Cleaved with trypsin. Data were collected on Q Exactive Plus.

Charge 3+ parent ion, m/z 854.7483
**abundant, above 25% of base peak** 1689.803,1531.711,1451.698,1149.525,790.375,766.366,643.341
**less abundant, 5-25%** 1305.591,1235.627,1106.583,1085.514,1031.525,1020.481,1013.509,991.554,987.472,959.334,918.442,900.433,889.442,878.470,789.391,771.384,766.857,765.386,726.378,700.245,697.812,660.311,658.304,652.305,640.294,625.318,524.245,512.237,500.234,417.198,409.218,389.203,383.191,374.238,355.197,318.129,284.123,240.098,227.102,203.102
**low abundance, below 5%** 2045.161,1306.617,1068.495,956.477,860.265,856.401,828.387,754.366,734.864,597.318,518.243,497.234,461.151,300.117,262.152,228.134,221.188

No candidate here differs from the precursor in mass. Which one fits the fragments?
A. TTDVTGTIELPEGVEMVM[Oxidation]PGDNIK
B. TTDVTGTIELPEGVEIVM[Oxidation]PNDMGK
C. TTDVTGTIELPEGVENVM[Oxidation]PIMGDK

Chosen: A (TTDVTGTIELPEGVEMVM[Oxidation]PGDNIK).

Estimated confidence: confident
Labelled peaks:
203.102 → b2+
227.102 → internal PE
228.134 → internal NI
284.123 → internal PEG
300.117 → b3-H2O+
318.129 → b3+
374.238 → y3+
383.191 → internal PEGV
389.203 → a4+
417.198 → b4+
497.234 → internal PGDNI
500.234 → b5-H2O+
512.237 → internal PEGVE
518.243 → b5+
643.341 → y6+
658.304 → b7-H2O+
726.378 → y7-CH4SO+
766.366 → y14++
771.384 → b8-H2O+
789.391 → b8+
790.375 → y7+
889.442 → y8+
900.433 → b9-H2O+
918.442 → b9+
1013.509 → b10-H2O+
1020.481 → y9+
1031.525 → b10+
1149.525 → y10+
1531.711 → y14+